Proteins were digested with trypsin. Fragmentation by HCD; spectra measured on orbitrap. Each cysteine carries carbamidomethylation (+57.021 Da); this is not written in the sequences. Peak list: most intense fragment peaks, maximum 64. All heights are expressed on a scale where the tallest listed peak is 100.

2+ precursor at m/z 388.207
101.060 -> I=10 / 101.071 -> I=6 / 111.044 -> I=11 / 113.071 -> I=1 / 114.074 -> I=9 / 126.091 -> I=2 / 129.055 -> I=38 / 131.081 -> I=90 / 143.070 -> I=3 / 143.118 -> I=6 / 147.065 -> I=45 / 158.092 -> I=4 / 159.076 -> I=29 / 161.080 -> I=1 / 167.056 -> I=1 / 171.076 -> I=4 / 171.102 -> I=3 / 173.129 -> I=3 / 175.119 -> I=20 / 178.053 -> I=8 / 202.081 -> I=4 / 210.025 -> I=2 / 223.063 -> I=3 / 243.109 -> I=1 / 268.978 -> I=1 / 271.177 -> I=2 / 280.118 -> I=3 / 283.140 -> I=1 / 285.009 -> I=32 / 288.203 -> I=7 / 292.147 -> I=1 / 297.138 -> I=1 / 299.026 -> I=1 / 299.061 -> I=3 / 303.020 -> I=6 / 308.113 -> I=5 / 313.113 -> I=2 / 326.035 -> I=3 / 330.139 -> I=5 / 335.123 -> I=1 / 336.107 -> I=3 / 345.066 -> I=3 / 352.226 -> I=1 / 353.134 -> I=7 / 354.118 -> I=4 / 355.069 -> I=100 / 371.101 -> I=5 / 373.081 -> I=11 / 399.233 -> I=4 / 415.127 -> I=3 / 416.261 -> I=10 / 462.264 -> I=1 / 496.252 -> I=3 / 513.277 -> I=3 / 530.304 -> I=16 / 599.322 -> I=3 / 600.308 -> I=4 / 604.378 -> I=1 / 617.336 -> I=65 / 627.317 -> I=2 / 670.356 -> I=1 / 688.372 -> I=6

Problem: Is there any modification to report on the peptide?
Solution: None.

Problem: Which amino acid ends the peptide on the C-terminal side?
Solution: Arginine [R].

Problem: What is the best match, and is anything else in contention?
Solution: SASNQLR
Estimated confidence: near certain

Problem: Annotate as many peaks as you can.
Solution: 101.071 [immonium Q], 131.081 [a2], 158.092 [y1-NH3], 159.076 [b2], 175.119 [y1], 202.081 [internal-SN], 243.109 [internal-NQ], 271.177 [y2-NH3], 288.203 [y2], 330.139 [internal-SNQ], 399.233 [y3-NH3], 416.261 [y3], 513.277 [y4-NH3], 530.304 [y4], 599.322 [y5-H2O], 600.308 [y5-NH3], 617.336 [y5], 670.356 [y6-H2O], 688.372 [y6]

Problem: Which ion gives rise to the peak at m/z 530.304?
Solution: The ion y4 accounts for m/z 530.304: the last 4 residues (NQLR), charge 1+.

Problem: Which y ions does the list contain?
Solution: y1, y2, y3, y4, y5 and y6.

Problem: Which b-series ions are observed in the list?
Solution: b2.

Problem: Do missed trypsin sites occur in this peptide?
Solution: Missed sites: 0.